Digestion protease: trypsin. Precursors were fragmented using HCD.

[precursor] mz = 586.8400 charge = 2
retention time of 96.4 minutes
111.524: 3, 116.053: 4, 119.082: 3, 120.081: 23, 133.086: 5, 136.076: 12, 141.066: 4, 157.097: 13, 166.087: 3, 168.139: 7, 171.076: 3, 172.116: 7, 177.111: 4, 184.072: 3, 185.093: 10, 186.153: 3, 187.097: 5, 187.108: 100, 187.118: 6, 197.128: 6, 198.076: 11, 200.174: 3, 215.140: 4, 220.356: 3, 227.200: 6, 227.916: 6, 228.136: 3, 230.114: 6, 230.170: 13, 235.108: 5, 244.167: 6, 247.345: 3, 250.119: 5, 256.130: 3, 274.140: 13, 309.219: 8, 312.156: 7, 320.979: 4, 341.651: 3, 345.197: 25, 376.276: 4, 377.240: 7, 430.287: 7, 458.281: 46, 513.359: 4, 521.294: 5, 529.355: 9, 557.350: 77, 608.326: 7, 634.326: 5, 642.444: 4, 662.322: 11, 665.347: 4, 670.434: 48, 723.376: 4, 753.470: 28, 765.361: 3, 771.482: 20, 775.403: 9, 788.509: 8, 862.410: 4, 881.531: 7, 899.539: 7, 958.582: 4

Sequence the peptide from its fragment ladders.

The precursor at m/z 586.8400 with charge 2+ has a neutral mass of 1171.665 Da.

The b ladder begins at 1.007 (a proton) and is read from the N-terminus:
b1 345.197: +344.190 = D with the terminal +229.16
b2 458.281: +113.084 = L/I
b3 557.350: +99.069 = V
b4 670.434: +113.084 = L/I
b5 771.482: +101.048 = T
b6 899.539: +128.057 = Q
Going from the last b ion to the whole peptide (MH+ minus water): 255.12 = residues not identified by this step

Combined: [TMT6plex]-DLVLTQ[255.12]. These steps give only the mass of each gap. L is written for L/I.

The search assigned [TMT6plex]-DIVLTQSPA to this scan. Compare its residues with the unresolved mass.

The gap of 255.12 is SPA, calculated 255.122.
Whole peptide: calculated 1171.665 Da, measured 1171.665.

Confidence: 99%
Ion assignments:
int SP-CO	157.10
int SP	185.09
y2	187.11
int LT-H2O	197.13
int LT	215.14
int TQ	230.11
tag ion	230.17
y3-H2O	256.13
y3	274.14
b1	345.20
a2	430.29
b2	458.28
a3	529.36
b3	557.35
a4	642.44
b4	670.43
b5-H2O	753.47
b5	771.48
b6-H2O	881.53
b6	899.54